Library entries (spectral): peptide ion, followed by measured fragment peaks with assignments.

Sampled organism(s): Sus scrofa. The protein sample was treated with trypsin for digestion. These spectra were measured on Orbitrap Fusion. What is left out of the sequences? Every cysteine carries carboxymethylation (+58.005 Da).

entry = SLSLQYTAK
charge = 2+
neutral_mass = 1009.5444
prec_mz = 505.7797
(101.071,14) imm Q,(120.081,14),(129.102,34) y1-H2O+,(130.086,11) y1-NH3+
(136.075,12) imm Y,(147.113,32) y1+,(155.118,11),(173.128,1000) a2+
(173.493,109),(173.507,11),(177.102,23),(201.123,202) b2+
(218.150,31) y2+,(242.150,13) internal LQ,(244.166,11),(270.145,44) b3-H2O+
(288.155,49) b3+,(319.198,71) y3+,(329.183,32) internal SLQ,(355.234,15)
(383.229,14) b4-H2O+,(396.716,19) y7-H2O++,(464.250,14) y4-H2O+,(482.261,112) y4+
(492.244,16) internal SLQY,(496.775,26) parent-H2O++,(575.282,18),(592.309,28) y5-H2O+
(593.294,76) y5-NH3+,(610.319,150) y5+,(621.302,11),(644.336,18)
(646.317,22),(664.329,12),(708.334,34),(723.402,112) y6+
(792.422,32) y7-H2O+,(807.399,12),(810.434,661) y7+,(820.420,13)
END
Conf.: firm, 99%

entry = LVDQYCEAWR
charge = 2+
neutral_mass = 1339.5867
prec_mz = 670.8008
(129.102,31),(133.061,30),(136.076,44) imm Y,(173.473,346)
(175.119,114) y1+,(185.165,651) a2+,(201.123,27),(213.159,220) b2+
(244.093,98) internal DQ,(251.166,123),(328.186,81) b3+,(343.160,31) internal VDQ
(345.214,56),(361.198,67) y2+,(365.222,272),(427.183,52)
(432.235,89) y3+,(456.244,26) b4+,(458.254,97),(491.680,38)
(494.720,32),(498.214,56),(501.324,129),(561.276,86) y4+
(599.325,35),(599.704,27),(613.246,39),(662.335,91)
(722.292,417) y5+,(827.441,43),(885.354,546) y6+,(898.474,34)
(995.395,48) y7-H2O+,(996.385,103) y7-NH3+,(1013.413,192) y7+,(1110.431,29) y8-H2O+
(1111.411,57) y8-NH3+,(1128.436,1000) y8+,(1167.554,35),(1227.503,72) y9+
END
Conf.: firm, 99%

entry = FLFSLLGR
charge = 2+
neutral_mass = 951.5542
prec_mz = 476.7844
(102.883,11),(107.402,11),(107.411,12),(120.081,608) imm F
(129.102,13),(141.850,13),(144.101,28),(173.367,23)
(173.412,27),(173.459,136),(173.471,1000),(173.506,121)
(173.584,19),(175.119,72) y1+,(209.698,16),(232.141,45) y2+
(233.165,739) a2+,(235.109,20) internal FS,(261.160,238) b2+,(318.380,18)
(328.199,23) y3-NH3+,(330.181,53),(345.225,117) y3+,(389.220,21)
(458.310,129) y4+,(481.221,23),(481.307,26),(481.378,22)
(545.342,381) y5+,(674.396,37) y6-H2O+,(692.410,996) y6+,(805.496,74) y7+
END
Conf.: firm, 99%

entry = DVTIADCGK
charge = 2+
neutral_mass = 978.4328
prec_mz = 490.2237
(101.071,31),(120.081,37),(129.102,94) y1-H2O+,(136.076,45)
(142.086,27),(147.113,41) y1+,(169.097,37),(169.133,40)
(173.468,56),(175.119,41),(187.108,1000) a2+,(187.144,250) internal TI-CO
(197.129,27) internal TI-H2O,(201.124,29) internal VT,(204.134,59) y2+,(207.113,64)
(215.103,206) b2+,(215.139,72) internal TI,(270.145,25),(298.140,133) b3-H2O+
(316.151,99) b3+,(335.053,25),(365.150,236) y3+,(372.219,48)
(372.720,71),(377.733,40),(382.692,60),(411.226,39) b4-H2O+
(480.177,119) y4+,(481.218,43) parent-H2O++,(529.346,50),(547.309,30)
(551.214,645) y5+,(588.300,40),(638.287,28),(664.297,260) y6+
(744.432,30),(754.456,146),(764.374,35),(765.345,575) y7+
END
Conf.: firm, 99%